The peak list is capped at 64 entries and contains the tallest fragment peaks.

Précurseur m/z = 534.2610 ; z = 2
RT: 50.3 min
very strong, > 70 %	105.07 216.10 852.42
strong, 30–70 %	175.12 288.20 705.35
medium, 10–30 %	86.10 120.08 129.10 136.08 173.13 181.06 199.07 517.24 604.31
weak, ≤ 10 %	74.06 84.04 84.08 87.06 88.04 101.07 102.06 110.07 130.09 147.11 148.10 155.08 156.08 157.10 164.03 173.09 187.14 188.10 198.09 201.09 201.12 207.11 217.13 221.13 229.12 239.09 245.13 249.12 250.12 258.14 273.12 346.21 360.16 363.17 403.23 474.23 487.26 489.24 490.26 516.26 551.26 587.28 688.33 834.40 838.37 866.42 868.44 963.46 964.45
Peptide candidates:
1. SQFTNSDLR: 0.99
PTMs: none
Molecular formula: C44H70N14O17
Theoretical neutral mass: 1066.5043 Da
Precursor mass error: +2.9 ppm
Matched intensity: 63%
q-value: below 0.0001
Measured neutral mass: 1066.507 Da
Residues the ladder does not order: S1-Q2
Ion assignments: 852.42 [y7], 216.10 [b2], 288.20 [y2], 175.12 [y1], 705.35 [y6], 86.10 [L/I immonium], 604.31 [y5], 199.07 [b2-NH3], 120.08 [F immonium], 963.46 [y8-NH3], 490.26 [y4], 201.12 [internal-DL-CO], 363.17 [b3], 188.10 [a2], 74.06 [T immonium], 198.09 [b2-H2O], 229.12 [internal-DL], 84.04 [Q-NH3 immonium], 403.23 [y3], 87.06 [N immonium], 88.04 [D immonium], 249.12 [internal-FT], 101.07 [Q immonium], 221.13 [internal-FT-CO], 587.28 [y5-NH3], 688.33 [y6-NH3]

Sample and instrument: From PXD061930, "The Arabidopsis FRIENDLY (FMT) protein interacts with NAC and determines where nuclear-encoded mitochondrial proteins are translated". The sample under study is from Arabidopsis thaliana. Conditions of this sample: material: seedlings; time: 8 days growth, 6 h biotin labelling; medium: liquid medium; extract: streptavidin-purified biotinylated proteins, on-bead trypsin digest. Proteins were subjected to digestion with trypsin. Mass spectrometer: Q Exactive Plus.